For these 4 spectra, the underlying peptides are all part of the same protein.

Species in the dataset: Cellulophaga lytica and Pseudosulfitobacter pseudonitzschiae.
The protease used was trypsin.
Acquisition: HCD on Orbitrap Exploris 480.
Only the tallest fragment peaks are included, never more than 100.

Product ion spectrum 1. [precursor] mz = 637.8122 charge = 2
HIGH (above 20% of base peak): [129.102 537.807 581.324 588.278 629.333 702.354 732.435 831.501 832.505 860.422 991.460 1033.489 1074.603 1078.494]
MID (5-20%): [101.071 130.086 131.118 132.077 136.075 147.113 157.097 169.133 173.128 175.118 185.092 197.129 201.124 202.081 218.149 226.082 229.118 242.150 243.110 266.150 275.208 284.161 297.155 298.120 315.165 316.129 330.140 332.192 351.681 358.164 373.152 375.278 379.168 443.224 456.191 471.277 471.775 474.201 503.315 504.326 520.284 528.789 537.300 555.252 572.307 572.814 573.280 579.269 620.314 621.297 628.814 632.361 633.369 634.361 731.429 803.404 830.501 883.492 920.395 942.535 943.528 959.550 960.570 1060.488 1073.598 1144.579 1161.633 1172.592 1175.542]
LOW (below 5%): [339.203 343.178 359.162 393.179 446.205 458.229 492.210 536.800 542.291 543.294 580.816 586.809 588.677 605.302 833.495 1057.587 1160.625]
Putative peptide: VPSMGTPTTGGNR (99%)
Annotation:
702.354: y7
588.278: y12++
860.422: y9
1078.494: y11
991.460: y10
579.269: y12-H2O++
628.814: prec-H2O++
169.133: a2
803.404: y8
474.201: int(PSMGT)
197.129: b2
284.161: b3
1175.542: y12
373.152: int(PSMG)
330.140: int(TGGN)
555.252: b6-H2O
266.150: b3-H2O
175.118: y1
1060.488: y11-H2O
351.681: y7++
605.302: y6

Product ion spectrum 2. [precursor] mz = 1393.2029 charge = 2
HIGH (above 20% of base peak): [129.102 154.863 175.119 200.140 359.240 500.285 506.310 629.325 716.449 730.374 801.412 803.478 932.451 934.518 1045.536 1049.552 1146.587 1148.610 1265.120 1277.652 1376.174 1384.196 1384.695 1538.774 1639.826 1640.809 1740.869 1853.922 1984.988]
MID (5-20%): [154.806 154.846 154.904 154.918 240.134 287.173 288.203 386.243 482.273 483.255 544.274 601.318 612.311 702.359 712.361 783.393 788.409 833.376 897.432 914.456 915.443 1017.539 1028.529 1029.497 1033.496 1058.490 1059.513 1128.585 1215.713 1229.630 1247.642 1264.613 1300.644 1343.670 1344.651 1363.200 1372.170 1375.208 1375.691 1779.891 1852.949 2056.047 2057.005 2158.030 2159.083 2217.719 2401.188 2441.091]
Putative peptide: VSAKNETAMLTTFNEVDMSPIFALR (99%)
Annotation:
1384.695: prec-NH3++
934.518: y8
1740.869: y15
716.449: y6
1045.536: b10
1049.552: y9
1639.826: y14
801.412: b8
932.451: b9
803.478: y7
629.325: b6
1384.196: prec-H2O++
1538.774: y13
1146.587: b11
500.285: b5
1148.610: y10
1853.922: y16
175.119: y1
506.310: y4
730.374: b7
359.240: y3
200.140: int(AK)
1277.652: y11
1984.988: y17
1247.642: b12
1028.529: y18++
914.456: b9-H2O
783.393: b8-H2O
1229.630: b12-H2O
288.203: y2
1017.539: a10
483.255: b5-NH3
2056.047: y18
482.273: b5-H2O
240.134: b3-H2O
1264.613: y22++
712.361: b7-H2O
1343.670: y24++
386.243: b4
1128.585: b11-H2O
287.173: int(SAK)

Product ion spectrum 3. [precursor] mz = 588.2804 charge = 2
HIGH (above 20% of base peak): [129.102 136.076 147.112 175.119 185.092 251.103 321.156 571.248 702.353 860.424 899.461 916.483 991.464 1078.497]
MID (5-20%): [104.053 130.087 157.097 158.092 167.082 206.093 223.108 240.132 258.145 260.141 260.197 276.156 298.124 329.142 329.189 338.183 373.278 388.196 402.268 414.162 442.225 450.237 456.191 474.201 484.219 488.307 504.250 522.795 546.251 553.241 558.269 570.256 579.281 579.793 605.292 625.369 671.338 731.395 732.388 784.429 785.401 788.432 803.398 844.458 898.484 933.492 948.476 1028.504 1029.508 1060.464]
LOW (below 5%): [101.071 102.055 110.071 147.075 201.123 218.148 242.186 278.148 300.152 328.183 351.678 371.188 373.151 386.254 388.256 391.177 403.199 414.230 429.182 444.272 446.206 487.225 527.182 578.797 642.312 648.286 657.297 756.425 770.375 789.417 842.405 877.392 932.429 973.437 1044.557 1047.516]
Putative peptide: PSMGTPTTGGNR (99%)
Annotation:
702.353: y7
175.119: y1
860.424: y9
991.464: y10
571.248: b6
1078.497: y11
185.092: b2
579.281: prec-H2O++
157.097: a2
456.191: b5-H2O
803.398: y8
158.092: y1-NH3
104.053: imm M
167.082: b2-H2O
553.241: b6-H2O
474.201: b5
298.124: b3-H2O
1060.464: y11-H2O
605.292: y6
504.250: y5
785.401: y8-H2O
373.151: b4
487.225: y5-NH3
300.152: int(TPT)
403.199: y4
351.678: y7++
446.206: a5
842.405: y9-H2O
973.437: y10-H2O

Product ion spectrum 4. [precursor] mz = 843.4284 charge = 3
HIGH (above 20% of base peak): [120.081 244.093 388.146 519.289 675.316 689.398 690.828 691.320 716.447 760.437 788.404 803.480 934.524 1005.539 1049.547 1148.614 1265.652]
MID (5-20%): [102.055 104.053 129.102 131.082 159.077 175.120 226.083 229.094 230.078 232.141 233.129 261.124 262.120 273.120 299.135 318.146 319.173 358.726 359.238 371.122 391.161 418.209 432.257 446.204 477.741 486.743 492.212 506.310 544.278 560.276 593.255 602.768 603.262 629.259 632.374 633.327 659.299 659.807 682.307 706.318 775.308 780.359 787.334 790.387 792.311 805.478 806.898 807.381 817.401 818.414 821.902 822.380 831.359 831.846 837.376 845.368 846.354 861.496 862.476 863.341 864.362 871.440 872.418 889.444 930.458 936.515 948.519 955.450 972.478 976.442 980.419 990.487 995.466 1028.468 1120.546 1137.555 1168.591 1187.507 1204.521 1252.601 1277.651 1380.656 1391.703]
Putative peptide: KNETAMLTTFNEVDMSPIFALR (99%)
Annotation:
1049.547: y9
120.081: imm F
716.447: y6
803.480: y7
934.524: y8
1148.614: y10
788.404: b7
675.316: b6
244.093: int(NE)
690.828: b12++
1168.591: b21-H2O++
889.444: b8
972.478: b9-H2O
506.310: y4
990.487: b9
359.238: y3
358.726: y6++
1137.555: b10
486.743: b9-H2O++
175.120: y1
1380.656: b12
544.278: b5
391.161: int(FNE)
871.440: b8-H2O
1391.703: y12
104.053: imm M
1277.651: y11
262.120: int(FN)
872.418: b8-NH3
226.083: int(NE-H2O)
682.307: b12-NH3++
560.276: b10-H2O++
1120.546: b10-NH3
102.055: imm E
955.450: b17++
492.212: int(TFNE)

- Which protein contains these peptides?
  Dihydrolipoyllysine-residue succinyltransferase component of 2-oxoglutarate dehydrogenase complex (Celly_1821, F0RC10, Cellulophaga lytica).

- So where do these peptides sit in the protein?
  VPSMGTPTTGGNR (155-167), PSMGTPTTGGNR (156-167), VSAKNETAMLTTFNEVDMSPIFALR (186-210), KNETAMLTTFNEVDMSPIFALR (189-210).

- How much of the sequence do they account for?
  Coverage: 38 of 406 residues, 9%.